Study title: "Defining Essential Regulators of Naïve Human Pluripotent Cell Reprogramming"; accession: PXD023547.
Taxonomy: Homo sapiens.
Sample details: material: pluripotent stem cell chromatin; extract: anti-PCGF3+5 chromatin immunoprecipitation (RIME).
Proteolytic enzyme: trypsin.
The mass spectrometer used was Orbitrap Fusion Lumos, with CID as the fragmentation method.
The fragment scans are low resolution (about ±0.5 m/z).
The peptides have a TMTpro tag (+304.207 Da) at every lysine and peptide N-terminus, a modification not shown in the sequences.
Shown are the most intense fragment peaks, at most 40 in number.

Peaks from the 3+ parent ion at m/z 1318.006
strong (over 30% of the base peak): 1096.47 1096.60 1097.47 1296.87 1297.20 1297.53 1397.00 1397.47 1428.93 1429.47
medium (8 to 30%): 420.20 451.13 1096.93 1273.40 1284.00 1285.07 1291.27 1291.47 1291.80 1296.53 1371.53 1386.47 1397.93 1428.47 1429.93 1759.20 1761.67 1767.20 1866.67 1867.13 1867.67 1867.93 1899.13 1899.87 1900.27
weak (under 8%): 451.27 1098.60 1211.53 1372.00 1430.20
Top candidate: DQQSAFYEILNM(+15.99)PNLNEEQRN(+0.98)GFIQSLK [uncertain] / DQQSAFYEILNM(+15.99)PNLNEEQRNGFIQ(+0.98)SLK [outside chance]
The site of the modification is ambiguous.
Precursor neutral mass: 3950.996 Da
Marked peaks (top candidate): 451.13 y1, 1096.47 y7, 1211.53 y8, 1867.93 y13, 1096.93 y16++, 1767.20 y27++, 420.20 b1, 1273.40 b8, 1386.47 b9, 1371.53 b20++, 1428.93 b21++, 1284.00 y19++ or b19-H2O++